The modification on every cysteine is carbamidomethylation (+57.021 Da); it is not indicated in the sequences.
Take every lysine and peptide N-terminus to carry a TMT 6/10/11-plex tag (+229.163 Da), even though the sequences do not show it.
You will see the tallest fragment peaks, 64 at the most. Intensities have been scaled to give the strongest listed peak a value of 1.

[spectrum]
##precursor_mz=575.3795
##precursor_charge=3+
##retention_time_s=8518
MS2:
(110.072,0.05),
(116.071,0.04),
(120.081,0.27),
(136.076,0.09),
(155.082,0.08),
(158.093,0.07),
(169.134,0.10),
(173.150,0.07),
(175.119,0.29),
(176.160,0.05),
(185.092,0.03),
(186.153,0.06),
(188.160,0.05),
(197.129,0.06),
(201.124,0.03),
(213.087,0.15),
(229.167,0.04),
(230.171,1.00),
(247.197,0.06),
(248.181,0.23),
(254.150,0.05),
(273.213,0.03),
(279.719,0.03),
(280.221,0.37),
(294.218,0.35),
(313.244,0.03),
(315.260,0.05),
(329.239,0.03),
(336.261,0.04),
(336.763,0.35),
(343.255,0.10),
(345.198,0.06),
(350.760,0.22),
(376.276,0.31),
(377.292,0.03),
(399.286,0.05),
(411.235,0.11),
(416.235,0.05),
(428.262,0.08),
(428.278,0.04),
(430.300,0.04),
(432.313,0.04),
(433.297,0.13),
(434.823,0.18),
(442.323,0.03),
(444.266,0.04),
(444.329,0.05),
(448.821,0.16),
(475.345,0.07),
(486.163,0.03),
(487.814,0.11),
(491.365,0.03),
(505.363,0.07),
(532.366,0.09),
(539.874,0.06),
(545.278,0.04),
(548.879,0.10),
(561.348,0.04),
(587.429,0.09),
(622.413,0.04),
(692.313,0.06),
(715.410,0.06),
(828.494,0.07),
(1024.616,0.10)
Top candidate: KIPVLSVTPGVR
Assignment confidence: very high
Other candidates: nothing close
Formula: C74[13C]8H144N18[15N]2O19 | Calculated mass: 1723.1126 Da | Explained intensity: 42% | Bonds covered: 8 of 11 | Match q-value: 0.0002 | Organism: Emiliania huxleyi | Residues whose order the peaks leave open: V7-T8, P9-V11
Ion assignments: 175.12 y1 +R; 428.26 y4 +PGV; 715.41 y7 +SVT; 828.49 y8 +L; 1024.62 y10 +PV; 587.43 b1 +K; 294.22 b1^2+; 350.76 b2^2+ +I; 399.29 b3^2+ +P; 448.82 b4^2+ +V; 505.36 b5^2+ +L; 548.88 b6^2+ +S; 158.09 y1-NH3; 411.24 y4-NH3; 539.87 b6-H2O^2+; 254.15 int. PGV; 230.17 whole tag

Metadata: Organism: Emiliania huxleyi. Protease for the digest: trypsin. Mass spectrometer Q Exactive HF, fragmentation HCD.